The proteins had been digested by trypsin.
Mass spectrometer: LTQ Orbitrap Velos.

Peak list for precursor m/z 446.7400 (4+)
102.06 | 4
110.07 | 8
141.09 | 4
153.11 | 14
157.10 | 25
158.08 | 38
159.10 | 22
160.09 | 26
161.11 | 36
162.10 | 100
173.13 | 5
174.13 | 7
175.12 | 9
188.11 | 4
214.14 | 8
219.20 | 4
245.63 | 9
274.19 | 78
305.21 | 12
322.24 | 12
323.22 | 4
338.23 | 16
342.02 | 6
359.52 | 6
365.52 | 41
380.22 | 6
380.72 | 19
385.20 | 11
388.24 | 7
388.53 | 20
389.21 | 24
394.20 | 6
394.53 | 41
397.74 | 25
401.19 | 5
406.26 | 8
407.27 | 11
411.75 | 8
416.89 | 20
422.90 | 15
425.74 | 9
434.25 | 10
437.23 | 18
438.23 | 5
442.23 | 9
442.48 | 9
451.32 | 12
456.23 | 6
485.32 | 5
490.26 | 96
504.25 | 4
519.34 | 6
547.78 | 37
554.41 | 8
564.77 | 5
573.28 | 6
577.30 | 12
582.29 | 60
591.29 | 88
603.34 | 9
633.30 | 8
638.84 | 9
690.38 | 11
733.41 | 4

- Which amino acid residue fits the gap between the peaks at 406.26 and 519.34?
  The observed gap, 113.08, agrees with the residue mass of leucine or isoleucine (L/I), 113.08.

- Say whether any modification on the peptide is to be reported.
  Affirmative: an iTRAQ 8-plex tag on the N-terminus.

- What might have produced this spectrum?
  1) [iTRAQ8plex]-TLHGHEDSITDVR [0.90]

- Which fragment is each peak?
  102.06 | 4 E immonium
110.07 | 8 H immonium
141.09 | 4 unassigned
153.11 | 14 unassigned
157.10 | 25 unassigned
158.08 | 38 unassigned
159.10 | 22 unassigned
160.09 | 26 unassigned
161.11 | 36 unassigned
162.10 | 100 unassigned
173.13 | 5 unassigned
174.13 | 7 unassigned
175.12 | 9 y1
188.11 | 4 unassigned
214.14 | 8 unassigned
219.20 | 4 unassigned
245.63 | 9 y4++
274.19 | 78 y2
305.21 | 12 unassigned
322.24 | 12 unassigned
323.22 | 4 unassigned
338.23 | 16 unassigned
342.02 | 6 unassigned
359.52 | 6 unassigned
365.52 | 41 b7+++
380.22 | 6 unassigned
380.72 | 19 unassigned
385.20 | 11 unassigned
388.24 | 7 unassigned
388.53 | 20 unassigned
389.21 | 24 y3
394.20 | 6 y7-H2O++
394.53 | 41 b8+++
397.74 | 25 unassigned
401.19 | 5 unassigned
406.26 | 8 b1
407.27 | 11 unassigned
411.75 | 8 unassigned
416.89 | 20 unassigned
422.90 | 15 unassigned
425.74 | 9 b5++
434.25 | 10 unassigned
437.23 | 18 unassigned
438.23 | 5 unassigned
442.23 | 9 precursor-H2O++++
442.48 | 9 precursor-NH3++++
451.32 | 12 unassigned
456.23 | 6 unassigned
485.32 | 5 unassigned
490.26 | 96 y4
504.25 | 4 b11+++
519.34 | 6 b2
547.78 | 37 b7++
554.41 | 8 unassigned
564.77 | 5 y10++
573.28 | 6 unassigned
577.30 | 12 unassigned
582.29 | 60 b8-H2O++
591.29 | 88 b8++
603.34 | 9 y5
633.30 | 8 y11++
638.84 | 9 b9-H2O++
690.38 | 11 y6
733.41 | 4 unassigned

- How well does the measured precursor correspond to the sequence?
  +7.9 ppm, based on a calculated m/z of 446.7365.

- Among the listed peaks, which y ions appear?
  y1, y2, y3, y4, y5, y6, y10 and y11.

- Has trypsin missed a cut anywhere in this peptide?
  Zero missed sites.

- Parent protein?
  Small-subunit processome Utp12 domain-containing protein (PHATRDRAFT_18258, B7FSU3), residues 417 to 429.